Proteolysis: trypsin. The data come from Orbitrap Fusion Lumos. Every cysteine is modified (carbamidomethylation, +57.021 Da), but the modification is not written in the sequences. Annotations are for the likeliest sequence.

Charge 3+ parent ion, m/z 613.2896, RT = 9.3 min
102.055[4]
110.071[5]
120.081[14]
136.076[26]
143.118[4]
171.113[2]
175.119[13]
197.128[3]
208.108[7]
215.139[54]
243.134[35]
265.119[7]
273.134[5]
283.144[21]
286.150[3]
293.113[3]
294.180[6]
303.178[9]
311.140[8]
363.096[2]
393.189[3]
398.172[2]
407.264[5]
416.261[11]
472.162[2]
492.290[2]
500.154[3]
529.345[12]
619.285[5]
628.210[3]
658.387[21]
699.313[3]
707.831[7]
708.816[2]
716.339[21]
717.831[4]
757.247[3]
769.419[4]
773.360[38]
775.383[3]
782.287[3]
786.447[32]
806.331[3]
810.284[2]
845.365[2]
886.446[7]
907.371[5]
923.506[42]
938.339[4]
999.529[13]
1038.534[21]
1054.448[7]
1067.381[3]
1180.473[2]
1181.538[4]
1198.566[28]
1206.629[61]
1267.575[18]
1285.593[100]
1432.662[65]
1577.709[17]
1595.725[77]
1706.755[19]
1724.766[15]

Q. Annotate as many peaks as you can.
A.
- 175.119: y1
- 303.178: y2
- 416.261: y3
- 529.345: y4
- 658.387: y5
- 786.447: y6
- 923.506: y7
- 1038.534: y8
- 1198.566: y9
- 1285.593: y10
- 1432.662: y11
- 1595.725: y12
- 1724.766: y13
- 243.134: b2
- 1180.473: b9
- 286.150: y2-NH3
- 769.419: y6-NH3
- 1181.538: y9-NH3
- 1267.575: y10-H2O
- 707.831: y11-H2O++
- 1577.709: y12-H2O
- 1706.755: y13-H2O
- 215.139: a2
- 265.119: internal EY-CO
- 283.144: internal YF-CO
- 293.113: internal EY
- 311.140: internal YF
- 363.096: internal SCD
- 398.172: internal YFS
- 500.154: internal SCDH
- 102.055: E immonium
- 110.071: H immonium
- 120.081: F immonium
- 136.076: Y immonium

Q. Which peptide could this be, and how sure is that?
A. LEYFSCDHQELLQR
Estimated confidence: 0.99